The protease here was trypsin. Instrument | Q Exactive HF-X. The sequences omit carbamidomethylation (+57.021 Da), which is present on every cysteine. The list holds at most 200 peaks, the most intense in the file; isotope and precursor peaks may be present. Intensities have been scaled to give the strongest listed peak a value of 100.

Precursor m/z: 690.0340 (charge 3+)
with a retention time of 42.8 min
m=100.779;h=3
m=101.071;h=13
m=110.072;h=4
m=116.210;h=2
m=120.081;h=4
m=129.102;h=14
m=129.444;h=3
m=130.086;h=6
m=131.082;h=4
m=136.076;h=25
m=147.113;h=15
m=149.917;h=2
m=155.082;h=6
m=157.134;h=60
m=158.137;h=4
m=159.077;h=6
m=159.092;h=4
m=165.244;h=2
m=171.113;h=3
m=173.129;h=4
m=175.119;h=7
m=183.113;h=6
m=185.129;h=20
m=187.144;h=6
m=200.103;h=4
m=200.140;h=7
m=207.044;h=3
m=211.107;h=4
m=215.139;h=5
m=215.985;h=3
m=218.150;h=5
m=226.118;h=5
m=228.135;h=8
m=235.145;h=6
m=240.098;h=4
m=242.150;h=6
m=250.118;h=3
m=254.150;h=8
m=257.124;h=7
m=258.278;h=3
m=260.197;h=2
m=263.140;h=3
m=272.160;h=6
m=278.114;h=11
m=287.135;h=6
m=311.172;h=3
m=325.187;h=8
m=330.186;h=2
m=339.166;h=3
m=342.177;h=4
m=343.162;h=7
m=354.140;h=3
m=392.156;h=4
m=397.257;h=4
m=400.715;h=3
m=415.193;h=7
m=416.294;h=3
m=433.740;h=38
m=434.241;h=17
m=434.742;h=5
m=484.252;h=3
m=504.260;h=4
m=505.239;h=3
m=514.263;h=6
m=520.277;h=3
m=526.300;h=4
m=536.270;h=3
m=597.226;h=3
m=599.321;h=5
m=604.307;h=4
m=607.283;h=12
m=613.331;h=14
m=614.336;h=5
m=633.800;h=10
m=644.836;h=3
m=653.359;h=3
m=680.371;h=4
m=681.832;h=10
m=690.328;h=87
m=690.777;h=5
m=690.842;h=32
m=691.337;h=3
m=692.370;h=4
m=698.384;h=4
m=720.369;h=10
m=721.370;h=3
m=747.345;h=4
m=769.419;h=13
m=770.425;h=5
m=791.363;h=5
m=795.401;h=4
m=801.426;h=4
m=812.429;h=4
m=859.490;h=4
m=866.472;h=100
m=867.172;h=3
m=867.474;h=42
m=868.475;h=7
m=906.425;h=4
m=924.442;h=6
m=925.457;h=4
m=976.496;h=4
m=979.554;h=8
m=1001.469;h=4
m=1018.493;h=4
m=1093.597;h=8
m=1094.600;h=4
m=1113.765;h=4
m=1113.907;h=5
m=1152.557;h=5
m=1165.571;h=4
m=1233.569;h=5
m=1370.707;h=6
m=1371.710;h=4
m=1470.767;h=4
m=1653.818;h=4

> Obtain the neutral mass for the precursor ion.
By the relation M = (m/z − 1.00728) × 3, M is 2067.080 Da.

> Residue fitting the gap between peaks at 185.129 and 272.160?
With a residue mass of 87.032, serine (S) matches the gap of 87.031.

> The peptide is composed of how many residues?
The peptide has 19 residues.

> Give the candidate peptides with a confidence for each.
1. AISAQQVNYNLPGVSEHLK: firm

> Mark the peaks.
  101.071 imm(Q)
  110.072 imm(H)
  129.102 y1-H2O
  130.086 y1-NH3
  131.082 int. SA-CO
  136.076 imm(Y)
  147.113 y1
  155.082 int. PG
  157.134 a2
  158.137 a2 13C
  159.077 int. SA
  185.129 b2
  200.103 int. AQ
  200.140 int. QV-CO
  228.135 int. QV
  250.118 int. NY-CO
  254.150 b3-H2O
  257.124 int. QQ
  260.197 y2
  272.160 b3
  278.114 int. NY
  287.135 int. SAQ
  325.187 b4-H2O
  342.177 int. QVN
  354.140 int. SEH
  392.156 int. NYN
  397.257 y3
  415.193 int. SAQQ
  433.740 y8++
  434.241 y8++ 13C
  434.742 y8++ 13C2
  505.239 int. QVNY
  526.300 y4
  599.321 b6
  607.283 int. PGVSEH
  613.331 y5
  614.336 y5 13C
  680.371 b7-H2O
  698.384 b7
  769.419 y7
  770.425 y7 13C
  795.401 b8-NH3
  812.429 b8
  866.472 y8
  867.474 y8 13C
  868.475 y8 13C2
  979.554 y9
  1093.597 y10
  1094.600 y10 13C
  1370.707 y12
  1371.710 y12 13C
  1653.818 b16-H2O

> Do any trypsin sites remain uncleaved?
None were missed.